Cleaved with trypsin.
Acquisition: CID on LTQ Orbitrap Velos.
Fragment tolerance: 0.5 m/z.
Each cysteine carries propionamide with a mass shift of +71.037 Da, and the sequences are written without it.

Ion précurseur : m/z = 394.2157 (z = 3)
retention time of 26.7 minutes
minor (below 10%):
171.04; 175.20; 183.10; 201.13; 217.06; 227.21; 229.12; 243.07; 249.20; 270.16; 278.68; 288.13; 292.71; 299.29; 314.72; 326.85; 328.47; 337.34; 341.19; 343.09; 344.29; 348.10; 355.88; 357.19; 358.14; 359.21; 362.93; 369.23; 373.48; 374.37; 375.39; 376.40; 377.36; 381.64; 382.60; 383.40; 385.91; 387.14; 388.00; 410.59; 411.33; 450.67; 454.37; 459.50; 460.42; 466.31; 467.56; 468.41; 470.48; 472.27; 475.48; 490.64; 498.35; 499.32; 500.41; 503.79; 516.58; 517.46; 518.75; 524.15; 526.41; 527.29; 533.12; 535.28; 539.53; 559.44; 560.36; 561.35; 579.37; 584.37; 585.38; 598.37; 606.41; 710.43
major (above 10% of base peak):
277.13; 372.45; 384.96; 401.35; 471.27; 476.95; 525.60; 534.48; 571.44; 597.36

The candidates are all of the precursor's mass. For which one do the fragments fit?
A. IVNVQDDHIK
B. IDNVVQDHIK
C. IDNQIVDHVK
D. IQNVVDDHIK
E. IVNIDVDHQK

The answer is C, IDNQIVDHVK. Matched b and y ions stand at 3 for A, 5 for B, 15 for C, 4 for D and 4 for E.

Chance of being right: 99%
Annotated peaks: 498.35 [y4+]; 597.36 [y5+]; 299.29 [y5++]; 710.43 [y6+]; 355.88 [y6++]; 476.95 [y8++]; 534.48 [y9++]; 229.12 [b2+]; 471.27 [b4+]; 584.37 [b5+]; 201.13 [a2+]; 472.27 [b4+ isotope]; 499.32 [y4+ isotope]; 585.38 [b5+ isotope]; 598.37 [y5+ isotope]